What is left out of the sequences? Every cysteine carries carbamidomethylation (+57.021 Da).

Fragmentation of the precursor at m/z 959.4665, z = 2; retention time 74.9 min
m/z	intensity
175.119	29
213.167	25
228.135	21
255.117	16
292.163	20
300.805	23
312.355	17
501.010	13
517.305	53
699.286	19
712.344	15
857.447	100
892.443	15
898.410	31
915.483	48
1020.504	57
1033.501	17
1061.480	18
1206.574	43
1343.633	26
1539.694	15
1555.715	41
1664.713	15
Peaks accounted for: y1 175.119 | y4 517.305 | y7 857.447 | y8 1020.504 | y9 1206.574 | y10 1343.633 | y12 1555.715 | b2 292.163 | b6 712.344 | b7 898.410 | b8 1061.480 | PDHWY internal 699.286
Hits:
1) YKAPDHWYPQDLQTR (confidence 99%)
Modifications: none | Molecular formula: C88H124N24O25 | Bonds covered: 8 of 14 | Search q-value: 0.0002 | Order taken from the database: Y1-K2, P4-D5, P9-D11, L12-T14

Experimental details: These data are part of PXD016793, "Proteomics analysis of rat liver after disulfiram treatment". Organism(s): Rattus norvegicus. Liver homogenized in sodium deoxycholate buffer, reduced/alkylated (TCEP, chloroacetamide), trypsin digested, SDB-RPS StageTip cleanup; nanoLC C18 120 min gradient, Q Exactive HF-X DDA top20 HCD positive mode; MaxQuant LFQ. Conditions of this sample: strain: Sprague-Dawley; material: liver; treatment: none (standard diet alone); dose: 0 mg/kg body weight; medium: standard diet; time: 12 weeks. Proteins were cut into peptides with trypsin. Fragmentation type: HCD.